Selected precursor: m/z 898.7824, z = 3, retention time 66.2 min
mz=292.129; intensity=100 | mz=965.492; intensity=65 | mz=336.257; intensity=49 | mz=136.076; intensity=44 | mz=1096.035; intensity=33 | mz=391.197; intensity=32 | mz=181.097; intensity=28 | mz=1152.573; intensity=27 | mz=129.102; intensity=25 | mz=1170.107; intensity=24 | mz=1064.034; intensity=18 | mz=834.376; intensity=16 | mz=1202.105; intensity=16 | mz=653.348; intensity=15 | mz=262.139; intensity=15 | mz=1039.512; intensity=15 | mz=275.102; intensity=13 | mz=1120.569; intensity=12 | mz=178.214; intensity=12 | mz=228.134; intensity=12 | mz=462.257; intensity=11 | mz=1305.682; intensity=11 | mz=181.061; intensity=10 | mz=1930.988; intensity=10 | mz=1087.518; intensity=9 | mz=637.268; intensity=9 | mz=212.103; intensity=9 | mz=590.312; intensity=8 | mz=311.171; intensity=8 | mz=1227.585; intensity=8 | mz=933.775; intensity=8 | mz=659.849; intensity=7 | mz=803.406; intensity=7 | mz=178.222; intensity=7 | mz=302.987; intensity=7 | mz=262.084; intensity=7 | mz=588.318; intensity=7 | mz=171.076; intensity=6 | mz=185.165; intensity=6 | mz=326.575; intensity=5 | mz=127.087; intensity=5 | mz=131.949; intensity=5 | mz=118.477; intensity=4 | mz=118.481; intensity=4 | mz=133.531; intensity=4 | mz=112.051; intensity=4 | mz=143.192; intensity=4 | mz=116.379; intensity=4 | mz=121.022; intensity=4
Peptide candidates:
#1 YQVLNM(ox)PNLNADQRNGFIQSLKD	high, 90%
Formula: C116H184N34O38S
Calculated monoisotopic mass: 2693.3231 Da
Source protein: Immunoglobulin G-binding protein A (spa, P38507)
Residues the ladder does not order: Y1-Q2, N5-M6, P7-L9, N10-D12, Q13-I18, S20-L21, K22-D23
Ion assignments:
136.076	immonium Y
212.103	PN internal
228.134	QV internal
262.084	NM(ox) internal
262.139	y2
275.102	b2-NH3
292.129	b2
391.197	b3
462.257	y4
590.312	y5
653.348	y11 2+
803.406	y14 2+
965.492	y17 2+
1064.034	y19-CH4SO 2+
1087.518	y19-NH3 2+
1096.035	y19 2+
1120.569	y20-CH4SO 2+
1152.573	y20 2+
1170.107	y21-CH4SO 2+
1202.105	y21 2+
1305.682	y11

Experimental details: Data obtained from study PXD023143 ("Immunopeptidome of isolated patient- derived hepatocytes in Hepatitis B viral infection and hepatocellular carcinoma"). Organism of origin: Homo sapiens. Digestion enzyme: none used. Recorded with HCD fragmentation (instrument: Orbitrap Fusion Lumos).